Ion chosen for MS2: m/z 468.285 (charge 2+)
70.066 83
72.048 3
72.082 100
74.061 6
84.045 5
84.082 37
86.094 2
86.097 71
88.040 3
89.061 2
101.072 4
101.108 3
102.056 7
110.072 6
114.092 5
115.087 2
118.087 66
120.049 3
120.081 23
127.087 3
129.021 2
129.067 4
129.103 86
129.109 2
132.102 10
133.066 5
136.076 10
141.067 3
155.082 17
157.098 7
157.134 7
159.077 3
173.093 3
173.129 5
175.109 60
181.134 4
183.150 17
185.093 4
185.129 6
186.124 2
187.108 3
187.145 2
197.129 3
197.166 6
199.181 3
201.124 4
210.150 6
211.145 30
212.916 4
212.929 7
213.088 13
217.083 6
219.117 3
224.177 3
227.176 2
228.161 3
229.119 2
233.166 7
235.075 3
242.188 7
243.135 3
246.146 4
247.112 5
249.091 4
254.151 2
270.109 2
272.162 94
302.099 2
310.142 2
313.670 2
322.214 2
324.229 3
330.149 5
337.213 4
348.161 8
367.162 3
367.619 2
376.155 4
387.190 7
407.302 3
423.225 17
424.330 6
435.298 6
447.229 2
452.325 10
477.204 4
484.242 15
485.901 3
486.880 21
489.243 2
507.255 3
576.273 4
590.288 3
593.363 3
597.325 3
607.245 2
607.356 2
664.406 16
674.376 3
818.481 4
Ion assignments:
70.07: immonium P
72.08: immonium V
84.08: immonium K-NH3
86.10: immonium L/I
88.04: immonium D
101.11: a_1
118.09: y_1
127.09: internal PG-CO
155.08: internal PG
157.10: y_2-H2O
175.11: y_2
183.15: internal LP-CO
185.09: internal PD-CO
211.15: internal LP
213.09: internal PD
224.18: b_2-H2O
242.19: b_2
254.15: y_3-H2O
270.11: internal DPG
272.16: y_3
310.14: internal PDP
322.21: b_3-NH3
324.23: internal LPI
367.16: internal PDPG
387.19: y_4
423.23: internal PIPD
424.33: a_4
435.30: b_4-NH3
452.33: b_4
484.24: y_5
597.33: y_6
664.41: b_6
818.48: b_8
Sequence: KLPIPDPGV
Posterior probability: 99%
Calculated mass: 934.5488 Da
Share of listed intensity explained: 65%
Bond coverage: 7 of 8
From protein: DENN domain-containing protein 1A (DENND1A, Q8TEH3)
Location: 137-145
Protein's organism: Homo sapiens
Observed mass: 934.555 Da
Residues whose order the peaks leave open: K1-L2

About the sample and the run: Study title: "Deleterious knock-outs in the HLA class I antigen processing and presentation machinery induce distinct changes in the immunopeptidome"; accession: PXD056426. The sample was taken from Homo sapiens. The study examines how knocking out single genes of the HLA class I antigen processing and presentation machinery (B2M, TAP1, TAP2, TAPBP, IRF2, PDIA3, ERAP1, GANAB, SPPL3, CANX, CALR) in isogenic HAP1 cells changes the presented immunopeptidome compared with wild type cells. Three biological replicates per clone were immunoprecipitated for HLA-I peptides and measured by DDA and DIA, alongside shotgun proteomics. Recorded for this sample: strain: HAP1; material: cultured cells; extract: HLA class I immunopeptides (W6/32 immunoprecipitation). Note that the peptides were measured with no protease digestion. Which instrument and fragmentation? Q Exactive HF and HCD.